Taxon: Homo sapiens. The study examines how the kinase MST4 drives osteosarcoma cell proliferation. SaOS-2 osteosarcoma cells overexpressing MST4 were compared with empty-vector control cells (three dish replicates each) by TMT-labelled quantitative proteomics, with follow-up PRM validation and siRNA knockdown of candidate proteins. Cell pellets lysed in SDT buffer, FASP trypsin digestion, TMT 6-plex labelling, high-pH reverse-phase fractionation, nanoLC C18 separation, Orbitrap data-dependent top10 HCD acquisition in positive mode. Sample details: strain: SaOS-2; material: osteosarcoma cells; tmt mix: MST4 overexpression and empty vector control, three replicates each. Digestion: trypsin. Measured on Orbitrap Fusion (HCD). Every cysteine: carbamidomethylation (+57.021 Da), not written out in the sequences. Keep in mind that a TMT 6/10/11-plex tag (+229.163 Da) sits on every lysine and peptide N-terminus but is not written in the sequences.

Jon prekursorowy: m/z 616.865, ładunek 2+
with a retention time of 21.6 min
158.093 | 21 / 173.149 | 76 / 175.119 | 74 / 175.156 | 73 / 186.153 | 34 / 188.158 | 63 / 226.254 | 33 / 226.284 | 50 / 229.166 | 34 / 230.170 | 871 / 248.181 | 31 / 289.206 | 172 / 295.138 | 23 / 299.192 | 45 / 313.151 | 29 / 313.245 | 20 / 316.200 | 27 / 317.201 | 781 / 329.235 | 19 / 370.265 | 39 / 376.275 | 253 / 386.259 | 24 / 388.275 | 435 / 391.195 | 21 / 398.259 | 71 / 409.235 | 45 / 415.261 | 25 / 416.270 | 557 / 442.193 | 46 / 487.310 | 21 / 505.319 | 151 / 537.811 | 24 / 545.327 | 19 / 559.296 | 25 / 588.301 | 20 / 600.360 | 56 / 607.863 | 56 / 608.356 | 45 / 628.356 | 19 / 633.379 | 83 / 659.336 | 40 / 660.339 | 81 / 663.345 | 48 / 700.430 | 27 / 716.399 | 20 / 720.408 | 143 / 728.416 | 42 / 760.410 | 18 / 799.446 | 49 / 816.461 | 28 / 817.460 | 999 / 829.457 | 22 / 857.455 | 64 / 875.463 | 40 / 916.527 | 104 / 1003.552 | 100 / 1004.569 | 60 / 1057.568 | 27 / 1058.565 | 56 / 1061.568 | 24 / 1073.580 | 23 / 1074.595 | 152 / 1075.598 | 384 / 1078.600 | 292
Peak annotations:
376.275,y1
505.319,y2
633.379,y3
720.408,y4
817.460,y5
409.235,y5 2+
916.527,y6
317.201,b1
416.270,b2
600.360,b4
728.416,b5
857.455,b6
487.310,y2-H2O
799.446,y5-H2O
398.259,b2-H2O
289.206,a1
388.275,a2
829.457,a6
607.863,precursor-H2O 2+
608.356,precursor-NH3 2+
295.138,PSQ-H2O internal
313.151,PSQ internal
442.193,PSQE internal
230.170,intact tag
Suggested sequence: SVPSQEK (very strong)
Chemical formula: C48[13C]8H95N11[15N]2O17
Monoisotopic mass: 1231.7178 Da
Protein match: Sodium bicarbonate cotransporter 3 (SLC4A7, Q9Y6M7)
Location: 540-546
Neutral mass: 1231.715 Da
Residues the ladder does not order: none